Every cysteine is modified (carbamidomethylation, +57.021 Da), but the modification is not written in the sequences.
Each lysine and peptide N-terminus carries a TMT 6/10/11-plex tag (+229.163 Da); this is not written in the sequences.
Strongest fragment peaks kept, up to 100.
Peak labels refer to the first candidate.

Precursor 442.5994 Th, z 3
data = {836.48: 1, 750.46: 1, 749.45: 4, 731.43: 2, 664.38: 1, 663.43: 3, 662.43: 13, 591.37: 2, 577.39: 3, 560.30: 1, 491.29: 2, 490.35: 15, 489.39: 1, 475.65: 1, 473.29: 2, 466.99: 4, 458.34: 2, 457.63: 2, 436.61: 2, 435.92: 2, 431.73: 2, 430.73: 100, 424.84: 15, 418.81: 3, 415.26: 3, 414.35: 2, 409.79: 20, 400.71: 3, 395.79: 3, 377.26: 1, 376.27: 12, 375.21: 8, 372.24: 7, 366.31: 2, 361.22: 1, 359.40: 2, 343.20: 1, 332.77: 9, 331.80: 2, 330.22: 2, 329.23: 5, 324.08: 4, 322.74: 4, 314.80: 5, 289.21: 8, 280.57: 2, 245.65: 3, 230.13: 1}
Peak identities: 376.27 y1 +K; 577.39 y3 +SN; 289.21 y3²⁺; 332.77 y4²⁺ +S; 591.37 b3 +LFT; 662.43 b4 +A; 331.80 b4²⁺; 749.45 b5 +S; 375.21 b5²⁺; 322.74 b4-H2O²⁺; 366.31 b5-H2O²⁺; 409.79 b6-H2O²⁺ or y6-H2O²⁺; 490.35 y2 or b2; 377.26 y1+i; 663.43 b4+i; 750.46 b5+i
Top hit: LFTASSNK [almost certain]
Molecular formula: C54[13C]8H102N12[15N]2O17 | Theoretical neutral mass: 1324.7756 Da | Mass error: +0.5 ppm | Intensity explained: 36% | Observed mass: 1324.776 Da

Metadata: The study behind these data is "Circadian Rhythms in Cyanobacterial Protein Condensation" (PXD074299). Sample from Synechococcus elongatus PCC 7942 = FACHB-805. The sample: strain: PCC 7942; time: dusk; extract: soluble supernatant fraction. Digestion enzyme: trypsin. Recorded with CID fragmentation (instrument: Orbitrap Fusion Lumos). Fragment m/z values are accurate only to about 0.5.